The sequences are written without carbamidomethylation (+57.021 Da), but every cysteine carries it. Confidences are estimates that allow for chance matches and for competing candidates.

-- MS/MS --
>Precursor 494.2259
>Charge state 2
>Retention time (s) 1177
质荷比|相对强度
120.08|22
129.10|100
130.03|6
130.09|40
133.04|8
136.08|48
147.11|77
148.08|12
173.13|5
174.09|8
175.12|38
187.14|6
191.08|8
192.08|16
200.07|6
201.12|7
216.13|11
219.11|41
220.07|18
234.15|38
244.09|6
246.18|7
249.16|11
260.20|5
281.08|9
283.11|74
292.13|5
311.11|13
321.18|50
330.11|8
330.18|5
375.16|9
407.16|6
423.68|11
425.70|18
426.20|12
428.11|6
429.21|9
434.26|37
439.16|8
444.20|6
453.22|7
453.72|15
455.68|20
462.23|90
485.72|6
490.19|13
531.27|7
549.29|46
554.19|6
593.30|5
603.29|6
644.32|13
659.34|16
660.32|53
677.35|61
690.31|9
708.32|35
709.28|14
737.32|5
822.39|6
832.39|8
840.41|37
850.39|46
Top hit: M[Oxidation]YQDLSSK [0.99]
Modified residues: oxidation on M1
Molecular formula: C41H66N10O16S
Calculated mass: 986.4379 Da
Precursor mass error: -0.7 ppm
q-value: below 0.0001
Protein match: Angiotensinogen (agt, A0A8C4E112)
Location: 99-106
Protein's organism: Dicentrarchus labrax
Order taken from the database: none
Peak assignments: 129.10: y1-H2O, 130.09: y1-NH3, 136.08: imm Y, 147.11: y1, 173.13: int(LS-CO), 201.12: int(LS), 216.13: y2-H2O, 234.15: y2, 244.09: int(QD), 283.11: a2, 292.13: int(YQ), 311.11: b2, 321.18: y3, 375.16: b3-CH4SO, 407.16: int(YQD), 434.26: y4, 439.16: b3, 462.23: parent-CH4SO++, 485.72: parent-NH3++, 490.19: b4-CH4SO, 549.29: y5, 554.19: b4, 659.34: y6-H2O, 660.32: y6-NH3, 677.35: y6, 690.31: b6-CH4SO, 840.41: y7

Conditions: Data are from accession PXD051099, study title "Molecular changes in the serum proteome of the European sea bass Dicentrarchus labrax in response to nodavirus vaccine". Sample organism: Dicentrarchus labrax. Recorded for this sample: material: blood serum. Digested with trypsin. Measurements were performed with Orbitrap Exploris 480 as the instrument.